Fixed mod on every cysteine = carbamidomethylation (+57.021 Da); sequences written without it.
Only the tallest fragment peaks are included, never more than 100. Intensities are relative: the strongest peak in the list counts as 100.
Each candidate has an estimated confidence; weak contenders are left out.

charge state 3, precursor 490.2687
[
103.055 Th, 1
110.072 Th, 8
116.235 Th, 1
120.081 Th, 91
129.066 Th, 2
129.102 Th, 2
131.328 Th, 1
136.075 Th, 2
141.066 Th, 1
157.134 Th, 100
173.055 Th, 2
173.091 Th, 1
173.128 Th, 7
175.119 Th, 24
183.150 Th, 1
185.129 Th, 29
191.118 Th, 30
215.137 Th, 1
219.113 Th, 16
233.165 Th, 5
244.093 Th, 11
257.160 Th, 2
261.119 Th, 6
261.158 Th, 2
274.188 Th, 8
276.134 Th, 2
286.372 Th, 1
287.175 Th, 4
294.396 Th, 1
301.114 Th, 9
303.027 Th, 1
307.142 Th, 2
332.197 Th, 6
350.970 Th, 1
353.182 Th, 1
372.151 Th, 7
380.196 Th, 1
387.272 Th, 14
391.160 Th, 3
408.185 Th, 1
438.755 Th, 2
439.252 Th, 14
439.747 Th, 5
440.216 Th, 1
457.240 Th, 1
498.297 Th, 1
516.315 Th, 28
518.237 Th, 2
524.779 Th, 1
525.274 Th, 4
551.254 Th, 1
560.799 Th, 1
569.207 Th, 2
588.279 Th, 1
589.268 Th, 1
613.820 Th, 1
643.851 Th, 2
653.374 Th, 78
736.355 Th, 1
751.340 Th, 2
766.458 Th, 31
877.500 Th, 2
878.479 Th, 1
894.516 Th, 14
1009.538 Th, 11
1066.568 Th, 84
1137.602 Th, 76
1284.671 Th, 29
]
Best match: ALFAGDQLHEIVR [0.99]
Modifications: none; Cleavages seen: 11 of 12; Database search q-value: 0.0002; Observed mass: 1467.784 Da; Residues the ladder does not order: A1-L2
Fragment annotation: 110.072 immonium H, 120.081 immonium F, 129.066 internal AG, 157.134 a2, 173.055 internal GD, 175.119 y1, 185.129 b2, 191.118 internal FA-CO, 219.113 internal FA, 233.165 internal LF-CO, 244.093 internal DQ, 257.160 y2-NH3, 261.158 internal LF, 274.188 y2, 276.134 internal FAG, 301.114 internal GDQ, 332.197 b3, 372.151 internal AGDQ, 380.196 internal LHE, 387.272 y3, 391.160 internal FAGD, 438.755 y7-H2O++, 439.252 y7-NH3++, 516.315 y4, 524.779 y9-H2O++, 525.274 y9-NH3++, 653.374 y5, 766.458 y6, 894.516 y7, 1009.538 y8, 1066.568 y9, 1137.602 y10, 1284.671 y11

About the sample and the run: The sample under study is from Verticillium dahliae JR2. Proteins were digested with trypsin. These spectra were measured on Q Exactive HF. Peaks come from MaxQuant's processed lists, in which most multiply charged fragments are given as 1+.